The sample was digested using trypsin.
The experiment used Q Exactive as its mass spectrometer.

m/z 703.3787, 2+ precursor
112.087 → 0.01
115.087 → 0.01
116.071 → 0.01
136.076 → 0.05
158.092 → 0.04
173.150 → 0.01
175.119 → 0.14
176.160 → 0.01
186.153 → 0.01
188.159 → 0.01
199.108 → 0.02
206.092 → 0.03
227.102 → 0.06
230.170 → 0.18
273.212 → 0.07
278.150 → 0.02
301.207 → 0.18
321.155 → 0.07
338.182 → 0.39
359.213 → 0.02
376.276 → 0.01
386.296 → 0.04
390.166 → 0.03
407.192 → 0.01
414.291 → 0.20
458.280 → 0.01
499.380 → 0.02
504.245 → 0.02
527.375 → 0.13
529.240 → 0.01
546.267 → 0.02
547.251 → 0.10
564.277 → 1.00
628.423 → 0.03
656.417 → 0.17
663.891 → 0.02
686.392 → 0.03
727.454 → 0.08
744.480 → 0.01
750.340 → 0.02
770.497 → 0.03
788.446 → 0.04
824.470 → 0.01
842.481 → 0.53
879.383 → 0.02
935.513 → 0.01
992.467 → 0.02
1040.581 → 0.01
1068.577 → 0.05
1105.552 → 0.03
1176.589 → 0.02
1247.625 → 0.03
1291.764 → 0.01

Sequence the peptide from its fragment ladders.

The precursor has m/z 703.3787 and charge 2+, which gives a neutral mass of 1404.743 Da.

The y ions, taken from the C-terminus, build up from water plus a proton (19.018):
y1 175.119: +156.101 = R
y2 338.182: +163.063 = Y
y4 564.277: +226.095 = a gap that fits E + P (order open)
y? 750.340: +186.063 = a gap that fits W, or A + D, or E + G (order open)
y? 879.383: +129.043 = E
y? 992.467: +113.084 = L/I
y? 1105.552: +113.085 = L/I
End of the y ladder to MH+: 300.20 = A with the terminal +229.16

Reading from the N-terminal end, the b series starts at a proton (1.007):
b1 301.207: +300.200 = A with the terminal +229.16
b2 414.291: +113.084 = L/I
b3 527.375: +113.084 = L/I
b4 656.417: +129.042 = E
b5 727.454: +71.037 = A
b6 842.481: +115.027 = D
b8 1068.577: +226.096 = a gap that fits E + P (order open)
Subtract the last b ion from the whole peptide (MH+, less water): 319.16 = a gap that fits R + Y (order open)

What the steps support is [+229.1629]-ALLEAD[226.096 Da]YR; they leave the rest open. Leu and Ile weigh the same, so both are written L.

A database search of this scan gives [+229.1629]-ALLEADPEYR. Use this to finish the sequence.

PE accounts for the 226.096 gap (calc. 226.095).
Peptide mass: 1404.745 Da (calculated).

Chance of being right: 99%
Identified fragments: 112.087 imm. R-NH3, 136.076 imm. Y, 158.092 y1-NH3, 175.119 y1, 199.108 internal-PE-CO, 227.102 internal-PE, 230.170 tag ion, 273.212 a1, 301.207 b1, 321.155 y2-NH3, 338.182 y2, 386.296 a2, 390.166 internal-PEY, 414.291 b2, 499.380 a3, 527.375 b3, 546.267 y4-H2O, 547.251 y4-NH3, 564.277 y4, 628.423 a4, 656.417 b4, 727.454 b5, 750.340 y6, 824.470 b6-H2O, 842.481 b6, 879.383 y7, 992.467 y8, 1040.581 a8, 1068.577 b8, 1105.552 y9